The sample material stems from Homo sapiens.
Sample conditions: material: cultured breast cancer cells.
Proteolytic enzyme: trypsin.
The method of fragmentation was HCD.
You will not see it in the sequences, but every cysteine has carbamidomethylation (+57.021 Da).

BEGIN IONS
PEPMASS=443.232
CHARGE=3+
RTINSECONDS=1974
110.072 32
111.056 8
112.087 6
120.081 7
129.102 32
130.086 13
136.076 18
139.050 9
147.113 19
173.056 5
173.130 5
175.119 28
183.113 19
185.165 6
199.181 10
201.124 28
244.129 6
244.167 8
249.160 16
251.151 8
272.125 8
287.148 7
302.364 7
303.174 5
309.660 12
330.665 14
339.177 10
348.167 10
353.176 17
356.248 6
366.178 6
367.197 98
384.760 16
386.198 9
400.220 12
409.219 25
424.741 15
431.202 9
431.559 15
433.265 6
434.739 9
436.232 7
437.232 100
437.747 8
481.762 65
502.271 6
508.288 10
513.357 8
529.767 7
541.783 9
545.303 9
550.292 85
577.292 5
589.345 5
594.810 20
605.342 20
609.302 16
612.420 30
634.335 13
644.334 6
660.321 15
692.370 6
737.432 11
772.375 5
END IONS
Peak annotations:
m/z 175.119: y1 +R
m/z 409.219: y3 +SF
m/z 508.288: y4 +V
m/z 605.342: y5 +P
m/z 303.174: y5(2+)
m/z 692.370: y6 +S
m/z 424.741: y7(2+) +R
m/z 481.762: y8(2+) +N
m/z 550.292: y9(2+) +H
m/z 367.197: y9(3+)
m/z 400.220: y10(3+) +V
m/z 366.178: b3 +EVH
m/z 577.292: b10(2+)
m/z 541.783: y9-17(2+)
m/z 348.167: b3-18
m/z 309.660: b5-18(2+)
m/z 353.176: b6-18(2+)
m/z 201.124: a2
m/z 437.232: precursor-18(3+)
m/z 110.072: imm(H)
m/z 112.087: imm(R-17)
m/z 120.081: imm(F)
Proposed sequence: EVHNRSPVSFR (very high, 99%)
PTMs: none | Elemental formula: C57H90N20O17 | Calculated mass: 1326.6793 Da | Explained intensity: 56% | Bonds covered: 9 of 10 | Protein match: Serine/threonine-protein kinase SIK2 (SIK2, Q9H0K1) | Residues: 571-581 | Species: Homo sapiens